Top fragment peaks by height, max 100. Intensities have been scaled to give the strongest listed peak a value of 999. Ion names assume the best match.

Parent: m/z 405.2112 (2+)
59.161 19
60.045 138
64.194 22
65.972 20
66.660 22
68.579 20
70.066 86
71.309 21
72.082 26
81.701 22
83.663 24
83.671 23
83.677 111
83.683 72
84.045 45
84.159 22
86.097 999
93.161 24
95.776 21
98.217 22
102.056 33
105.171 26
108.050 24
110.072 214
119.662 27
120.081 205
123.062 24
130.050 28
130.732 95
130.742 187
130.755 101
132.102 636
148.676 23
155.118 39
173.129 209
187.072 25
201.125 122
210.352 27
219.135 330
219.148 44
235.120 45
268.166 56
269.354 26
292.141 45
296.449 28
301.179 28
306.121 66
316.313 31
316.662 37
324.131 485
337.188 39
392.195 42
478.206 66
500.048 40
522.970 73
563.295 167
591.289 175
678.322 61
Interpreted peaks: 86.10: Imm-L/I | 132.10: y1 | 324.13: b3 | 219.14: y2 | 110.07: Imm-H | 591.29: b6 | 563.30: a6 | 60.05: Imm-S | 201.13: y2-H2O | 70.07: Imm-P | 478.21: b5 | 306.12: b3-H2O | 678.32: b7 | 268.17: int. PGL | 292.14: int. HPG | 235.12: int. HP | 84.05: Imm-E-H2O | 102.06: Imm-E | 187.07: b2
Leading candidate: GEHPGLSI
Assignment confidence: 0.99
Chemical formula: C35H56N10O12 | Share of listed intensity explained: 67% | Bonds covered: 5 of 7 | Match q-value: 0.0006 | Observed mass: 808.408 Da | Order taken from the database: G1-E2, P4-G5

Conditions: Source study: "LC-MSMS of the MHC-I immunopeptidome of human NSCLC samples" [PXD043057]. Sample from Homo sapiens. Experimental condition: material: lung tumor tissue; clinical group: non-small cell lung carcinoma; extract: MHC class I immunoprecipitation (W6/32), eluted peptides. The peptides under study were measured in the absence of a protease digestion step. Mass spectrometer: orbitrap.